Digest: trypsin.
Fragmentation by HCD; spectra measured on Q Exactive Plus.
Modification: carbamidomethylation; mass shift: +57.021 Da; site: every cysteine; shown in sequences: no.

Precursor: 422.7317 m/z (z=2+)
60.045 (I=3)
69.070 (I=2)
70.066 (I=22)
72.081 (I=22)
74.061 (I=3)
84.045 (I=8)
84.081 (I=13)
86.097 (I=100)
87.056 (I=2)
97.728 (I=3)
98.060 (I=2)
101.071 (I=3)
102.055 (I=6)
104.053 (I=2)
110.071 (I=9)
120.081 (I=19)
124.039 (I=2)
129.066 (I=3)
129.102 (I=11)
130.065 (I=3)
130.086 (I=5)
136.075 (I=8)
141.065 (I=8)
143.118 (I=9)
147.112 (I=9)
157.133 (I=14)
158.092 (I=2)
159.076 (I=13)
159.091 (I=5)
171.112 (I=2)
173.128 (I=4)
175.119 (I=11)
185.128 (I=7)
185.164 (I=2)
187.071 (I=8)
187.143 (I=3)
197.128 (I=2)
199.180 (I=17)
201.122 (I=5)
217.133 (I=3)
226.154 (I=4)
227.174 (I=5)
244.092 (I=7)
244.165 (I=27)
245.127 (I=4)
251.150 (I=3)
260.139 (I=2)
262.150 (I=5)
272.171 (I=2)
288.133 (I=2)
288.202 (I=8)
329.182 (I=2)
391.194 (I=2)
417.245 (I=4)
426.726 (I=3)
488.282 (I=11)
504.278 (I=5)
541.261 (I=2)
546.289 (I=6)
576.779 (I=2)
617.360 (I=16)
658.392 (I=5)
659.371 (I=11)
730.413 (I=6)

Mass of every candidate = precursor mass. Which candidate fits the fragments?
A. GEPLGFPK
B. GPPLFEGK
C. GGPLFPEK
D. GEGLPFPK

Answer D: GEGLPFPK.

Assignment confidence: 0.99
Fragment ions:
86.097 immonium L/I
244.165 y2+
70.066 immonium P
120.081 immonium F
159.076 a2+
84.081 immonium K-NH3
129.102 y1-H2O+
488.282 y4+
147.112 y1+
143.118 internal GL-CO
84.045 immonium E-H2O
187.071 b2+
244.092 b3+
102.055 immonium E
658.392 y6+
130.086 y1-NH3+
226.154 y2-H2O+
245.127 internal PF
217.133 internal PF-CO
171.112 internal GL